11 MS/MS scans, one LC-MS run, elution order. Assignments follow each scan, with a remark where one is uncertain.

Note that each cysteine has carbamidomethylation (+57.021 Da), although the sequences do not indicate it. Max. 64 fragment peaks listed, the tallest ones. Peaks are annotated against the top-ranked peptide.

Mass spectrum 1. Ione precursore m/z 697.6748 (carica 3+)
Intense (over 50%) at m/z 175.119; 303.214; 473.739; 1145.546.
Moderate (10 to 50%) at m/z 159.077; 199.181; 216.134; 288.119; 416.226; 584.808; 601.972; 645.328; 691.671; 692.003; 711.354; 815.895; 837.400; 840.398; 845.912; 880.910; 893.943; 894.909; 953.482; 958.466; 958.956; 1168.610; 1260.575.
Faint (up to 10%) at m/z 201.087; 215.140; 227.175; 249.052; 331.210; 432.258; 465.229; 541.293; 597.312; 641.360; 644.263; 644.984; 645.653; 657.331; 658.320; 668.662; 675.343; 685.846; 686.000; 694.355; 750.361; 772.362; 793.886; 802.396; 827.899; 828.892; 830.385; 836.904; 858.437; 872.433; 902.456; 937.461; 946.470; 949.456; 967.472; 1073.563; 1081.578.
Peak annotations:
159.08 b2
175.12 y1
201.09 internal AE
288.12 b3
303.21 y2
416.23 y6^2
432.26 y3
465.23 y7-17^2
473.74 y7^2
601.97 y15^3
644.98 y16^3
657.33 y5-18
658.32 y5-17
668.66 y17^3
675.34 y5
685.85 y11-17^2
691.67 prec-18^3
692.00 prec-17^3
694.36 y11^2
750.36 y12-17^2
793.89 y13-17^2
802.40 y13^2
830.39 b15^2
836.90 y14-18^2
837.40 y14-17^2
845.91 y14^2
893.94 y15-17^2
894.91 b16^2
902.46 y15^2
946.47 y7
958.47 y16-17^2
958.96 b17^2
1145.55 b11
1260.58 b12
Candidate: SAELSSEGIRDDRNEEKR, confident
Error: +1.8 ppm | Organism: Homo sapiens | Order taken from the database: S6-E7, G8-D11, N14-E15
Another precursor seems to contribute: IISKIENHEGVR (2+, m/z 697.89): b2 227.18, y3 331.21, y5 597.31, y6 711.35, y7 840.40, y8 953.48, y9 1081.58, y10 1168.61

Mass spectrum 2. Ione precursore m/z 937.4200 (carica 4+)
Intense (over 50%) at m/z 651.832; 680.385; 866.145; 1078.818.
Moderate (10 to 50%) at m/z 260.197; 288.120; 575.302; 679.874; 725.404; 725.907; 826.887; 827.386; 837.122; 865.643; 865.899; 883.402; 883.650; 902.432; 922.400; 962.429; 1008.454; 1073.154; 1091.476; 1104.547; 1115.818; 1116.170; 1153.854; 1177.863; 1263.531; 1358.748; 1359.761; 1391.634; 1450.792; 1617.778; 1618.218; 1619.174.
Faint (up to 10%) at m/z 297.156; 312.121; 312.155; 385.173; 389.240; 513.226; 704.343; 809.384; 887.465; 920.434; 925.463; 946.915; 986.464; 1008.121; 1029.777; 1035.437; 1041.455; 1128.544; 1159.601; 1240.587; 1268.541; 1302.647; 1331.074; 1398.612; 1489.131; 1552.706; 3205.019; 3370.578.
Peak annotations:
260.20 y2
288.12 b3
297.16 internal APQ
312.16 internal PDV
385.17 b4
389.24 y3
513.23 b5
575.30 y5
704.34 y6
865.64 y29^4
865.90 y29^4 isotope
866.15 y29^4 2nd isotope
883.40 y30^4
883.65 y30^4 isotope
946.92 y16^2
962.43 y8
1008.12 y25^3
1008.45 y25^3 isotope
1078.82 y27^3
1091.48 y9
1153.85 y29^3
1263.53 y11
1391.63 y12
Candidate: TDAPQPDVKEEEEEKEEEKDKGDEEEEGEEKL, probable
Error: +4.6 ppm | Organism: Homo sapiens | Order taken from the database: T1-D2, P6-D7, V8-E16, E17-D20, G22-D23, G28-E29, K31-L32

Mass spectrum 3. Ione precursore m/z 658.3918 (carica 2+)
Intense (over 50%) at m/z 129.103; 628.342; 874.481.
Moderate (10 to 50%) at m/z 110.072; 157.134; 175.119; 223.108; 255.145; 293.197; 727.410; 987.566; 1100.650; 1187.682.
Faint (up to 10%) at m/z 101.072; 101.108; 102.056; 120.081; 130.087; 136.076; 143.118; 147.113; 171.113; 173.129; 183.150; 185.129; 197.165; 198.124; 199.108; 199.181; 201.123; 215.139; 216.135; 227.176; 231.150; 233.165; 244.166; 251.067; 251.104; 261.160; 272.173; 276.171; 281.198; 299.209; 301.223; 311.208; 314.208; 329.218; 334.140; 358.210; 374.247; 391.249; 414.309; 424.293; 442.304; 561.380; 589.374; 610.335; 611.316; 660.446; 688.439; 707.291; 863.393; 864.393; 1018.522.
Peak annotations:
101.11 a1
120.08 immonium F
173.13 internal SI-28
175.12 y1
198.12 b2-18
199.11 b2-17
199.18 internal IL-28
201.12 internal SI
216.14 b2
227.18 internal IL
233.17 internal LF-28
255.15 y2-17
261.16 internal LF
272.17 y2
301.22 a3
311.21 b3-18
314.21 internal SIL
329.22 b3
374.25 internal ILF
414.31 a4
424.29 b4-18
442.30 b4
561.38 a5
589.37 b5
610.34 y6-18
611.32 y6-17
628.34 y6
660.45 a6
688.44 b6
727.41 y7
874.48 y8
987.57 y9
1100.65 y10
1187.68 y11
Candidate: KSILFVPTSAPR, confident
Error: +2.3 ppm | Organism: Homo sapiens | Order taken from the database: P7-A10

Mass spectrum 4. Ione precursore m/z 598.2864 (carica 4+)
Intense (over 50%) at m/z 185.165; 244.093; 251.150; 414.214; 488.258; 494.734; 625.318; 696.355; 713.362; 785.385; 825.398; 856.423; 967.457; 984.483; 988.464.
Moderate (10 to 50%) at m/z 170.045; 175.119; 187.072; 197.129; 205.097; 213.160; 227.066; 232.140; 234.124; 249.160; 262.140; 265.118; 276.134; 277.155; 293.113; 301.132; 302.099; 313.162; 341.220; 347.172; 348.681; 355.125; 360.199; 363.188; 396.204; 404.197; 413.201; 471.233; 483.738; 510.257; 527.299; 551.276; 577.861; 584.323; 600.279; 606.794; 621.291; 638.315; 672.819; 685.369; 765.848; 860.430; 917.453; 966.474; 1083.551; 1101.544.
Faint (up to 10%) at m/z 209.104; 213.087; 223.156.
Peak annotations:
175.12 y1
187.07 internal GE
205.10 internal FG
209.10 internal AH
223.16 a2
232.14 y2
244.09 internal DQ
249.16 internal YL-28
251.15 b2
265.12 internal YE-28
277.16 internal YL
293.11 internal YE
301.13 internal HY
302.10 internal GED
313.16 y5^2
348.68 y6^2
360.20 y3
396.20 b3-18
404.20 y7-18^2
413.20 y7^2
414.21 b3
471.23 y4-17
488.26 y4
494.73 y8^2
527.30 b4
551.28 y9^2
584.32 b5
606.79 y10-17^2
625.32 y5
672.82 y11^2
685.37 a6
696.36 y6
713.36 b6
765.85 y13^2
825.40 y7
860.43 b7
917.45 b8
988.46 y8
1101.54 y9
Candidate: LHYLGEFGEDQIYEAHQQGR, confident
Error: +3.2 ppm | Organism: Homo sapiens | Order taken from the database: L1-H2, D10-Q11

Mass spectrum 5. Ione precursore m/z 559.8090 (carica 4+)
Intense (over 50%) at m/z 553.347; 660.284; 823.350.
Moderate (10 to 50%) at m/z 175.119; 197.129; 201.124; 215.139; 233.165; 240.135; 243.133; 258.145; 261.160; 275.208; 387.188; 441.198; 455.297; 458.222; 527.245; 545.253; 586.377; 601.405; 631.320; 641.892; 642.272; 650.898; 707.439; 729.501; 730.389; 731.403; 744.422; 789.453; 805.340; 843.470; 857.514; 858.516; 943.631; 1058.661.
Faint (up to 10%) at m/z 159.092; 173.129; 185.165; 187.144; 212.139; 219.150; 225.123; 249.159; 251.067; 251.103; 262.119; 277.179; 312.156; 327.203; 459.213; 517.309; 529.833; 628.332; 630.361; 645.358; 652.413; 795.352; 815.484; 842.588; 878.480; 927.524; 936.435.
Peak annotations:
187.14 internal TI-28
197.13 internal TI-18
215.14 internal TI
225.12 internal LE-18
240.14 b2-18
243.13 internal LE
258.15 b2
275.21 y2
327.20 internal NLV
387.19 b3
441.20 b4-17
455.30 internal KNLV
458.22 b4
459.21 internal ELDT
527.25 b5-18
529.83 y9^2
545.25 b5
586.38 y10^2
601.41 y5
641.89 y11-18^2
642.27 b6-18
650.90 y11^2
660.28 b6
707.44 y12^2
729.50 y6
795.35 a7
805.34 b7-18
823.35 b7
842.59 y7
936.44 b8
943.63 y8
1058.66 y9
Candidate: KEEASDYLELDTIKNLVKK, confident
Error: +3.2 ppm | Organism: Homo sapiens | Order taken from the database: K1-E2, N15-V17

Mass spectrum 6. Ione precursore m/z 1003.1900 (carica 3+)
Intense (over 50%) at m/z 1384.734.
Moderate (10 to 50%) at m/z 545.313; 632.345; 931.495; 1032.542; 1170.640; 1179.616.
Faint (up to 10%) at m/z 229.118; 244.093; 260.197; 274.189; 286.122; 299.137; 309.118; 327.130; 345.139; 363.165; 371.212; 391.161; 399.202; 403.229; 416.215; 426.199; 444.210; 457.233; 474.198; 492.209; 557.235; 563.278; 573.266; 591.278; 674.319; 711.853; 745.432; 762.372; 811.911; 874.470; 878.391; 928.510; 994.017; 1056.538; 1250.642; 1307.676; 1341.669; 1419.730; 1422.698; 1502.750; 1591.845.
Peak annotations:
260.20 y2
286.12 internal PGM
545.31 y5
632.35 y6
745.43 y7
874.47 y8
931.50 y9
1032.54 y10
1179.62 y11
1250.64 y12
1307.68 y13
1422.70 b27-17^2
Candidate: (ac)-PKIAVAAQNCYKVTNGAFTGEISPGMIK, probable
Error: +5.8 ppm | Organism: Homo sapiens | Order taken from the database: P1-N15, P24-M26, I27-K28

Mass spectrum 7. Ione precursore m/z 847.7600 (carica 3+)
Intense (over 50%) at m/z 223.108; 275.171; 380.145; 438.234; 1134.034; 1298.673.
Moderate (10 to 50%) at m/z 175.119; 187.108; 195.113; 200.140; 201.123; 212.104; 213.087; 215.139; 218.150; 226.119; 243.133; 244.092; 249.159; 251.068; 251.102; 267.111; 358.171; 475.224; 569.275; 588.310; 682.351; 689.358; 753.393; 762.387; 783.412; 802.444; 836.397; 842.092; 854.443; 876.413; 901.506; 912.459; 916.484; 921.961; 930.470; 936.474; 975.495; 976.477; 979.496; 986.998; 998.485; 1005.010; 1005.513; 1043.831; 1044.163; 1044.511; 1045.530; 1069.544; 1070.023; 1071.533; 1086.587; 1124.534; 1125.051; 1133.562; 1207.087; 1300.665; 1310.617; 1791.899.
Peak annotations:
200.14 y2-18
201.12 y2-17
218.15 y2
275.17 y3
438.23 y4
569.28 y5
682.35 y6
753.39 y7
783.41 y14^2
842.09 prec-17^3
854.44 y8
912.46 y16^2
921.96 b16-17^2
930.47 b16^2
976.48 y17^2
987.00 b17^2
1005.01 y18^2
1005.51 y18^2 isotope
1069.54 y19^2
1124.53 y20-18^2
1125.05 b19-18^2
1133.56 y20^2
1134.03 b19^2
1207.09 y21^2
Candidate: KFQEGQEEERLALETALMYGAK, confident
Error: +0.0 ppm | Organism: Homo sapiens | Order taken from the database: E9-E14, A21-K22

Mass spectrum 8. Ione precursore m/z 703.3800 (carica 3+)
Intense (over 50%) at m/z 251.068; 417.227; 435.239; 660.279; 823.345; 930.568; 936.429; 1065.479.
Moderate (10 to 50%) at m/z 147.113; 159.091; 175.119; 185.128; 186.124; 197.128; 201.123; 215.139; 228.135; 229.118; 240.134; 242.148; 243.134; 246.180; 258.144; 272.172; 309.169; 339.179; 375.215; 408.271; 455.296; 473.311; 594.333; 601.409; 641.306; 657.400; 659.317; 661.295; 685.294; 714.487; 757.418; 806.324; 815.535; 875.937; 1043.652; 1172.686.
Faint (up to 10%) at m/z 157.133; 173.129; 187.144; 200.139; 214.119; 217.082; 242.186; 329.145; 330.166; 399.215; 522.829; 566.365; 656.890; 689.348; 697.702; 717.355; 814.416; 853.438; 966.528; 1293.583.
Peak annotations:
147.11 y1
187.14 internal TI-28
197.13 internal TI-18
200.14 internal NL-28
201.12 internal LD-28
215.14 internal TI
217.08 internal DT
228.14 internal NL
229.12 internal LD
240.13 b2-18
242.19 internal IK
243.13 internal LE
246.18 y2
258.14 b2
330.17 internal LDT
408.27 y7^2
455.30 y4-18
473.31 y4
601.41 y5
660.28 b6
697.70 prec-17^3
714.49 y6
806.32 b7-17
815.54 y7
823.35 b7
930.57 y8
936.43 b8
1043.65 y9
1065.48 b9
1172.69 y10
1293.58 b11
Candidate: KEEASDYLELDTIKNLVK, confident
Error: +6.3 ppm | Organism: Homo sapiens | Order taken from the database: K1-E2, E3-D6, N15-L16

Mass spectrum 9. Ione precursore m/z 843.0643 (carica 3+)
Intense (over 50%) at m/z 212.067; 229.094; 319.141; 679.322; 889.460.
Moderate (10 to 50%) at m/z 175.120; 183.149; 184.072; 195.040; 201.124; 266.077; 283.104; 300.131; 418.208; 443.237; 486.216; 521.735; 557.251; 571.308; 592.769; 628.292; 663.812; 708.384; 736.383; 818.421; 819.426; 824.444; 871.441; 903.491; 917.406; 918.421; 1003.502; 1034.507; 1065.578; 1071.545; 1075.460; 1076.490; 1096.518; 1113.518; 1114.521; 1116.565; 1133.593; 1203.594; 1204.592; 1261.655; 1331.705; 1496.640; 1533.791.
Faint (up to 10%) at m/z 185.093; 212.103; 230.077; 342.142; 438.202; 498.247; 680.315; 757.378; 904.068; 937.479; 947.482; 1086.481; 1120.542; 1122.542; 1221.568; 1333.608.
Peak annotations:
201.12 internal LS
212.07 b2-17
212.10 internal NP
229.09 b2
283.10 b3-17
300.13 b3
319.14 y2
418.21 y3
679.32 y6
889.46 y8
1003.50 y9
1096.52 b21-17^2
1114.52 y20^2
1331.71 y12
1533.79 y14
Candidate: NNASTDYDLSDKSINPLGGFVHY, confident
Error: +1.9 ppm | Organism: Homo sapiens | Order taken from the database: S4-L9, S10-D11, K12-I14, P16-L17, G18-F20, H22-Y23

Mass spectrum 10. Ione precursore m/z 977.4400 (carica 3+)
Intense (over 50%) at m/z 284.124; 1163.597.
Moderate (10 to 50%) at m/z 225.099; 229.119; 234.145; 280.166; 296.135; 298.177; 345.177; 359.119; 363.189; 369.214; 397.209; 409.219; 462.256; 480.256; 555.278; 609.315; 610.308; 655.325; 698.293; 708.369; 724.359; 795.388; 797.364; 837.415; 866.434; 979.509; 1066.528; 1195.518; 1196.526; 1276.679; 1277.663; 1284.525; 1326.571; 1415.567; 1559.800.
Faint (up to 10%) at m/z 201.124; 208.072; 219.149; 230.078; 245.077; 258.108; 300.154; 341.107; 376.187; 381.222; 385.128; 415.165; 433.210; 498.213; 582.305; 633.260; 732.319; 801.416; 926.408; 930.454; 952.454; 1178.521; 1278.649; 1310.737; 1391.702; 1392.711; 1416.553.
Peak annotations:
234.15 y2
258.11 internal AAD
280.17 internal LPS-18
284.12 internal PAD
298.18 internal LPS
300.15 internal AEV
341.11 b2
345.18 y3-18
359.12 internal END
363.19 y3
369.21 internal PSLA
376.19 internal FVE
397.21 internal PADL
415.17 internal MPAD
433.21 internal ADFV
462.26 y4
555.28 internal PSLAAD
582.31 y11^2
609.32 y5
724.36 y6
795.39 y7
837.42 y16-17^2
866.43 y8
979.51 y9
1066.53 y10
1163.60 y11
1276.68 y12
1391.70 y13
1392.71 y13 isotope
1559.80 y15
Candidate: (carb)-HCIAEVENDEMPADLPSLAADFVESK, probable
Error: -4.4 ppm | Organism: Homo sapiens | Order taken from the database: H1-C2, I3-M11, P12-A13, S25-K26

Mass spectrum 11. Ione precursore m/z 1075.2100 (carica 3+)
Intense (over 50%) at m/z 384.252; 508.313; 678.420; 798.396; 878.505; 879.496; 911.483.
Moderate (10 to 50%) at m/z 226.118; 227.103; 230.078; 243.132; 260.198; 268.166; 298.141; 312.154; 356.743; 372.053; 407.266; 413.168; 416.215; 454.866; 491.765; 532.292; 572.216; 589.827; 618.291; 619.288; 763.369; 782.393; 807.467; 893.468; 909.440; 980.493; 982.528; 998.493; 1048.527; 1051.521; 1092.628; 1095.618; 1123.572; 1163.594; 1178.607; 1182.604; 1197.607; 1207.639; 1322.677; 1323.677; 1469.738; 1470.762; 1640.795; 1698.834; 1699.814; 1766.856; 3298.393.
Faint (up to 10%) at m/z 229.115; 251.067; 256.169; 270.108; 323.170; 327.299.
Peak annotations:
260.20 y2
298.14 b3
407.27 y3
413.17 internal PEAD
508.31 y4
678.42 y6
807.47 y7
878.51 y8
998.49 b10
1092.63 y10
1182.60 b12
1207.64 y11
1322.68 y12
1323.68 y12 isotope
1469.74 y13
Candidate: AEPEADKGTVLALTENNFDDTIAEGITFIK picked at isotope +1, likely; or AEPEADKGTVLALTEN(deam)NFDDTIAEGITFIK, unlikely; or AEPEADKGTVLALTENN(deam)FDDTIAEGITFIK, unlikely
Organism: Homo sapiens

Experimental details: The analysed material came from Homo sapiens. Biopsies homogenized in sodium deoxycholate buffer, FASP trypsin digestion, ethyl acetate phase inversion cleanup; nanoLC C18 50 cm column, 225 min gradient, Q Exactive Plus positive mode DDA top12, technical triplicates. The sample: material: colon mucosa biopsy (sigmoid); clinical group: ulcerative colitis (non-inflamed tissue); method: nanoLC C18, Q Exactive Plus, positive DDA, label-free. The peptide ions were fragmented by HCD.